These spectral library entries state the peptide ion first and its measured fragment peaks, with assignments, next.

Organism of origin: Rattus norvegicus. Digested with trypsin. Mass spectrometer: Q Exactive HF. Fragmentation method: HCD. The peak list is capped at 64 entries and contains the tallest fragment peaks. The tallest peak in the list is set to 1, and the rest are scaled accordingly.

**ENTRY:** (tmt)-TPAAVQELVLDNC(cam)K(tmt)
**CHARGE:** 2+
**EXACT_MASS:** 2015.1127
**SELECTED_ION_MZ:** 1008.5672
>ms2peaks
    MZ=112.059|INT=0.20
    MZ=112.069|INT=0.05
    MZ=112.115|INT=0.15
    MZ=138.055|INT=0.10
    MZ=168.066|INT=0.05
    MZ=169.097|INT=0.05 = int(PA)
    MZ=173.150|INT=0.07
    MZ=175.120|INT=0.04
    MZ=175.157|INT=0.05
    MZ=176.160|INT=0.07
    MZ=204.087|INT=0.12
    MZ=230.171|INT=0.56 = intact tag
    MZ=240.135|INT=0.10 = int(PAA)
    MZ=248.181|INT=0.05
    MZ=287.192|INT=0.15
    MZ=301.208|INT=0.07
    MZ=303.223|INT=0.23 = a1
    MZ=311.208|INT=0.04
    MZ=330.216|INT=0.05
    MZ=331.218|INT=1.00 = b1
    MZ=339.203|INT=0.05 = int(PAAV)
    MZ=376.276|INT=0.17 = y1
    MZ=467.265|INT=0.04 = int(PAAVQ)
    MZ=471.316|INT=0.04 = a3
    MZ=497.325|INT=0.04
    MZ=499.310|INT=0.16 = b3
    MZ=536.307|INT=0.15 = y2
    MZ=542.357|INT=0.05
    MZ=570.346|INT=0.32 = b4
    MZ=596.303|INT=0.06 = int(PAAVQE)
    MZ=641.421|INT=0.05 = a5
    MZ=650.351|INT=0.68 = y3
    MZ=669.415|INT=0.32 = b5
    MZ=709.387|INT=0.08
    MZ=765.378|INT=0.28 = y4
    MZ=797.474|INT=0.13 = b6
    MZ=808.460|INT=0.07
    MZ=843.460|INT=0.20 = y13 2+
    MZ=878.462|INT=0.43 = y5
    MZ=887.473|INT=0.05
    MZ=926.516|INT=0.18 = b7
    MZ=977.531|INT=0.25 = y6
    MZ=986.554|INT=0.18
    MZ=987.030|INT=0.11
    MZ=999.048|INT=0.05
    MZ=999.558|INT=0.36 = precursor-H2O 2+
    MZ=1039.599|INT=0.16 = b8
    MZ=1090.615|INT=0.21 = y7
    MZ=1138.671|INT=0.22 = b9
    MZ=1219.655|INT=0.16 = y8
    MZ=1251.750|INT=0.09 = b10
    MZ=1330.689|INT=0.07 = y9-NH3
    MZ=1347.714|INT=0.26 = y9
    MZ=1366.780|INT=0.23 = b11
    MZ=1446.783|INT=0.14 = y10
    MZ=1517.839|INT=0.06
    MZ=1518.806|INT=0.04
    MZ=1520.770|INT=0.04
    MZ=1685.911|INT=0.46 = y13
    MZ=1786.975|INT=0.05
    MZ=1787.952|INT=0.04
    MZ=1858.028|INT=0.07
    MZ=1859.005|INT=0.15
    MZ=1862.963|INT=0.04
Confidence: firm, 99%